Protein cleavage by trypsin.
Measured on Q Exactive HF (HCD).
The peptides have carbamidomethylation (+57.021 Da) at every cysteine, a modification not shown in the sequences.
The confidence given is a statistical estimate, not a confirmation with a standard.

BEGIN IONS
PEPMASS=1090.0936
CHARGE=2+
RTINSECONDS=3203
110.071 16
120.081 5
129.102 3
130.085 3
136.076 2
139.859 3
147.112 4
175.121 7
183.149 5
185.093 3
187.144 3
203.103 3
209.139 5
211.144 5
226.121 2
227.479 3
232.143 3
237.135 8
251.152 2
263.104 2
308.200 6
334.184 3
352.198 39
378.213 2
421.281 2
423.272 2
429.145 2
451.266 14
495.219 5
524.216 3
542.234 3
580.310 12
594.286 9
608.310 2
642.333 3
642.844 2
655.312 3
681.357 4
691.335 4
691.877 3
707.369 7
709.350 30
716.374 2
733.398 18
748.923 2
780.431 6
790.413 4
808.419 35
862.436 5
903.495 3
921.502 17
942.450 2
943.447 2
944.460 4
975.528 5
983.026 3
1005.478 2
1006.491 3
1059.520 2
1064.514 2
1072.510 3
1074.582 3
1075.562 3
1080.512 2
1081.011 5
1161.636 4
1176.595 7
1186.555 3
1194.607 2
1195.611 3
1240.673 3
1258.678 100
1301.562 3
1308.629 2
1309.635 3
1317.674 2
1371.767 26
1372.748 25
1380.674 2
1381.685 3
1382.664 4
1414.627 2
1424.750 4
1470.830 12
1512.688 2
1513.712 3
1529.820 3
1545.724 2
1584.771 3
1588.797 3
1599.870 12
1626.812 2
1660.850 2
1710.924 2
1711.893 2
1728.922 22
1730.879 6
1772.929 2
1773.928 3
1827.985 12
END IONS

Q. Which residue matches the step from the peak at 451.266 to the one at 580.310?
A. Measured gap 129.044 versus residue mass 129.043: a match to glutamate (E).

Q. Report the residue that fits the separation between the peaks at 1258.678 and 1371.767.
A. The match is leucine or isoleucine (L/I): gap 113.089, residue mass 113.084.

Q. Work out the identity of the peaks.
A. y1 +R (175.121); y2 +G (232.143); y7 (733.398); y8 +E (862.436); y9 +I (975.528); y10 +V (1074.582); y11 +S (1161.636); y12 +P (1258.678); y13 +I (1371.767); y14 +V (1470.830); y15 +E (1599.870); y16 +E (1728.922); y17 +V (1827.985); y18++ +H (983.026); b3 +TLH (352.198); b4 +V (451.266); b5 +E (580.310); b6 +E (709.350); b7 +V (808.419); b8 +I (921.502); y7-NH3 (716.374); y12-H2O (1240.673); y16-H2O (1710.924); y16-NH3 (1711.893); b3-H2O (334.184); b6-H2O (691.335); b7-H2O (790.413); b8-H2O (903.495); a2 (187.144); a4 (423.272); a6 (681.357); int. IP-CO (183.149); int. PS (185.093); int. HV-CO (209.139); int. IP (211.144); int. HV (237.135); int. LH (251.152); int. HVEE (495.219); imm(H) (110.071); imm(F) (120.081)

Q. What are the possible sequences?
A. TLHVEEVIPSVIEPSFGLGR
How sure: high
Alternative assignments: -

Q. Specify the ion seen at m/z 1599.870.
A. m/z 1599.870 is y15: the last 15 residues (EVIPSVIEPSFGLGR), charge 1+.

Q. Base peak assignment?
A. What appears at m/z 1258.678 is y12, namely the last 12 residues (PSVIEPSFGLGR), charge 1+.